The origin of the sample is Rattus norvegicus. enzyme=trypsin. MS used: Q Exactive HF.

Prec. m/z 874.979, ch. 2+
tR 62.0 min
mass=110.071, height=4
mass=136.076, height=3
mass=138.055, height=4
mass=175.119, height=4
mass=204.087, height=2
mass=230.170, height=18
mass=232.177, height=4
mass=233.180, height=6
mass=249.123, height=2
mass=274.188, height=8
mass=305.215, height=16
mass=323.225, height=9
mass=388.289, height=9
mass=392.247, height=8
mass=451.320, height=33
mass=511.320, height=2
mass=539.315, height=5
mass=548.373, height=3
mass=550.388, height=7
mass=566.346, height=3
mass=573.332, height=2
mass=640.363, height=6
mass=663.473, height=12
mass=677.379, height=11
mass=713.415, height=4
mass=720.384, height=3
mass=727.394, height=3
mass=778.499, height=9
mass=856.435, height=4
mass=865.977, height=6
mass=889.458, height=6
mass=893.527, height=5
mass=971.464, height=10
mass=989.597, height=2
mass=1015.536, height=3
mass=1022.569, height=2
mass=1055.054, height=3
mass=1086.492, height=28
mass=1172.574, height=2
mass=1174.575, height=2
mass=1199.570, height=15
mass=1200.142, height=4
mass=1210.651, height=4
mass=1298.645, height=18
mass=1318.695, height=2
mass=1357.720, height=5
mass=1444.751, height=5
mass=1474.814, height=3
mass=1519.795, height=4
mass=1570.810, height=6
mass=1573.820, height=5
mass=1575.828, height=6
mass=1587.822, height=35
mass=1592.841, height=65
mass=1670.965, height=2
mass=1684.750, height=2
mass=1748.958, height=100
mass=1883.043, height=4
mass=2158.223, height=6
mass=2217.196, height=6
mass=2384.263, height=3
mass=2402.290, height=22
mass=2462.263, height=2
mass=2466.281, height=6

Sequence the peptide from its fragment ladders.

The neutral mass is 1747.943 Da for the 2+ precursor at m/z 874.979.

From the C-terminus, the y series, with water plus one proton (19.018) as its origin:
y1 451.320: +432.302 = K(+304.21)
y2 550.388: +99.068 = V
y3 663.473: +113.085 = L/I
y4 778.499: +115.026 = D
y5 893.527: +115.028 = D
y6 1022.569: +129.042 = E
y8 1210.651: +188.082 = a mass that would fit S + T
y9 1357.720: +147.069 = F
Last y ion to whole peptide (MH+): 391.23 = S with the terminal +304.21

b-ion series, N-terminus onward, starting at 1.007 (a proton):
b1 392.247: +391.240 = S with the terminal +304.21
b2 539.315: +147.068 = F
b3 640.363: +101.048 = T
b4 727.394: +87.031 = S
b5 856.435: +129.041 = E
b6 971.464: +115.029 = D
b7 1086.492: +115.028 = D
b8 1199.570: +113.078 = L/I
b9 1298.645: +99.075 = V
The gap from the last b ion to the whole peptide (MH+, less water) is 432.30, which corresponds to K(+304.21)

The peptide that matches is [+304.2071]-SFTSEDDLVK[+304.2071], with a calculated mass of 1747.949 Da. The mass differences alone cannot distinguish L from I.

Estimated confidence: almost certain
Assignments: 451.320 is y1, 550.388 is y2, 663.473 is y3, 778.499 is y4, 893.527 is y5, 1022.569 is y6, 1210.651 is y8, 1357.720 is y9, 392.247 is b1, 539.315 is b2, 640.363 is b3, 727.394 is b4, 856.435 is b5, 971.464 is b6, 1086.492 is b7, 1199.570 is b8, 1298.645 is b9, 511.320 is a2, 865.977 is parent-H2O²⁺, 1748.958 is parent, 305.215 is cleaved tag